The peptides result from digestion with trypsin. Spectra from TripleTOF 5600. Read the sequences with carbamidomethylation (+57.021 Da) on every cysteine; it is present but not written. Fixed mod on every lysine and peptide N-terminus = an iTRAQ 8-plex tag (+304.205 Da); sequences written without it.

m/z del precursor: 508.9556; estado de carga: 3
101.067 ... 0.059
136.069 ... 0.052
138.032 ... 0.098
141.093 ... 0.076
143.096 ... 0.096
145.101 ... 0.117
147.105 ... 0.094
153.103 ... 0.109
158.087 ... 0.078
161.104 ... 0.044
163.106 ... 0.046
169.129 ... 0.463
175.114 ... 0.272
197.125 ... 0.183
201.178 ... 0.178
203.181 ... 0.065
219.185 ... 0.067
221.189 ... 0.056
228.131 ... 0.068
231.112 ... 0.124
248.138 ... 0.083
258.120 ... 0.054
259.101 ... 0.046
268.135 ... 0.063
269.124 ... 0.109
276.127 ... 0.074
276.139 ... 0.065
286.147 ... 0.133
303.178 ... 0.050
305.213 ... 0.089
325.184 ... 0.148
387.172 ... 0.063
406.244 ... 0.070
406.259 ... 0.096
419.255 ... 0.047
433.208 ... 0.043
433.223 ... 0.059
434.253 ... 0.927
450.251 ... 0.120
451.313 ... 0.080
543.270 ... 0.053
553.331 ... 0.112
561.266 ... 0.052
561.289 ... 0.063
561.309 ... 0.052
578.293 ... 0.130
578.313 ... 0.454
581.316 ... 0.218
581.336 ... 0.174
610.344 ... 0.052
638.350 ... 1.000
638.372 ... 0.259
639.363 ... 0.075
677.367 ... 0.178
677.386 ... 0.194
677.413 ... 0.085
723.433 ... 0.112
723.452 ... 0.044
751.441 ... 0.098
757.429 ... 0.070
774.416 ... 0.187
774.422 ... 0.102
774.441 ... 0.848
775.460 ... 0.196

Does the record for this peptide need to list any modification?
No, none to report.

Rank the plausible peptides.
EFGIPVQFQR [confident, 99%]

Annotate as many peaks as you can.
y2-NH3 286.147 | y2 303.178 | whole tag 305.213 | a1 406.259 | y3-NH3 433.223 | b1 434.253 | y3 450.251 | a2 553.331 | y4-NH3 561.289 | y4 578.313 | b2 581.316 | a3 610.344 | b3 638.350 | y5 677.367 | a4 723.433 | b4 751.441 | y6 774.422